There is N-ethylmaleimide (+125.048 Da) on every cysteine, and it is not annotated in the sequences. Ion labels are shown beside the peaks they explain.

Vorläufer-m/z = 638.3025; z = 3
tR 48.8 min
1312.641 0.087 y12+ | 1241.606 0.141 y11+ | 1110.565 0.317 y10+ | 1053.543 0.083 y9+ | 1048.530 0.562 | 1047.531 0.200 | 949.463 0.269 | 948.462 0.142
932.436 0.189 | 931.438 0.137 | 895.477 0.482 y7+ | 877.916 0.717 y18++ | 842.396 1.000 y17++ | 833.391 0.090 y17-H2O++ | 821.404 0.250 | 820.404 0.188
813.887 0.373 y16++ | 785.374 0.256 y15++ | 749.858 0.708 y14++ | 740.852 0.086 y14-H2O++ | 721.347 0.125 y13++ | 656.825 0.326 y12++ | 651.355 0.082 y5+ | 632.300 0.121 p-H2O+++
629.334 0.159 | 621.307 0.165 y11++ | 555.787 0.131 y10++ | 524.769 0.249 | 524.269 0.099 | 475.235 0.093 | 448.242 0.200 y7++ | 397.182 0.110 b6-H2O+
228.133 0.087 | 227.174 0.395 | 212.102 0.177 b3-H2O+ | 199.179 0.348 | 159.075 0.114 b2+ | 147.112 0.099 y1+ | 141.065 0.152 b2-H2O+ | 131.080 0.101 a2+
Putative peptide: GTAGGAGEAMGGTPFSNFRK
How sure: 0.99
Calculated monoisotopic mass: 1911.8897 Da | Precursor error: -2.1 ppm | Explained intensity: 65% | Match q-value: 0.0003

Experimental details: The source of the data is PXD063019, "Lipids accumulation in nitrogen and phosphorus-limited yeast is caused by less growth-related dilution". The study's record names Yarrowia lipolytica and Rhodotorula toruloides. Experimental condition: strain: IFO0880; material: cells; method: label-free data-dependent acquisition, Orbitrap Fusion Lumos. The protease used was trypsin. Fragmentation technique: HCD.